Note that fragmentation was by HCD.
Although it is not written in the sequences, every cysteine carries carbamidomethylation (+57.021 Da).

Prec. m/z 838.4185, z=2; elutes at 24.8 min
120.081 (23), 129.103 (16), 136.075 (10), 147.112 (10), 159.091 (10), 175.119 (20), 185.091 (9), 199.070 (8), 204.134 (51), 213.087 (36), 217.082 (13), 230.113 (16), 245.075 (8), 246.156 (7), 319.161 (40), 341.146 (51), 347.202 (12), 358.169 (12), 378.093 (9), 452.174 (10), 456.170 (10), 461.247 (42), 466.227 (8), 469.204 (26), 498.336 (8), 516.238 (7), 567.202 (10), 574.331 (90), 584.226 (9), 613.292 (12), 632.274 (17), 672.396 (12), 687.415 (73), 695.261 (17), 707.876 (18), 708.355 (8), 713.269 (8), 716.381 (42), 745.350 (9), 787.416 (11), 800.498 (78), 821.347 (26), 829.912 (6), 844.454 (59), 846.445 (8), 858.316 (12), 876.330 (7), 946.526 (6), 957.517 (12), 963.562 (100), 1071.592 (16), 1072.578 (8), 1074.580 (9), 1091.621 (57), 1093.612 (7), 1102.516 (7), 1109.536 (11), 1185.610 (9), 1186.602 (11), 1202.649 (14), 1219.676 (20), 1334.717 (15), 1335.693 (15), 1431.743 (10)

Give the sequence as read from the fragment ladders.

A neutral mass of 1674.822 Da follows from the precursor at m/z 838.4185 with charge 2+.

y ions, from the C-terminus, starting at water plus a proton (19.018):
y1 175.119: +156.101 = R
y2 246.156: +71.037 = A
y3 347.202: +101.046 = T
y4 461.247: +114.045 = N
y5 574.331: +113.084 = L/I
y6 687.415: +113.084 = L/I
y7 800.498: +113.083 = L/I
y8 963.562: +163.064 = Y
y9 1091.621: +128.059 = Q
y10 1219.676: +128.055 = Q
y11 1334.717: +115.041 = D
From the end of the y ladder to the whole peptide (MH+): 341.11 = residues not identified by this step

b series, reading in from the N-terminus, initial value a proton (1.007):
b2 245.075: +244.068 = a gap that could be D + E
b 713.269: +468.194 = residues not identified by this step
b 876.330: +163.061 = Y
b 1102.516: +226.186 = a mass that would fit L/I + L/I

Joining the ladders at b 245.075 and y 1334.717: 97.04 = P

Partial sequence: [gap 244.068]PDQQYLLLNTAR. Mass does not tell L from I, so L stands for either.

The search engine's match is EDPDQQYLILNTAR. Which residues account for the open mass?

ED weighs 244.070, for the gap of 244.068.
Whole peptide: calculated 1674.821 Da, measured 1674.822.

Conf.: 0.99
Peak identities: imm(Y) at 136.08, y1 at 175.12, int(DP-28) at 185.09, int(DP) at 213.09, a2 at 217.08, b2 at 245.08, y2 at 246.16, int(PDQ) at 341.15, y3 at 347.20, int(DPDQ) at 456.17, y4 at 461.25, int(PDQQ) at 469.20, b5-18 at 567.20, y5 at 574.33, y6 at 687.42, b6-18 at 695.26, y12-17^2+ at 707.88, b6 at 713.27, y12^2+ at 716.38, int(PDQQYL) at 745.35, y7 at 800.50, precursor-17^2+ at 829.91, b7-18 at 858.32, b7 at 876.33, y8-17 at 946.53, y8 at 963.56, y9-17 at 1074.58, y9 at 1091.62, b9 at 1102.52, y10-17 at 1202.65, y10 at 1219.68, y11 at 1334.72, y12 at 1431.74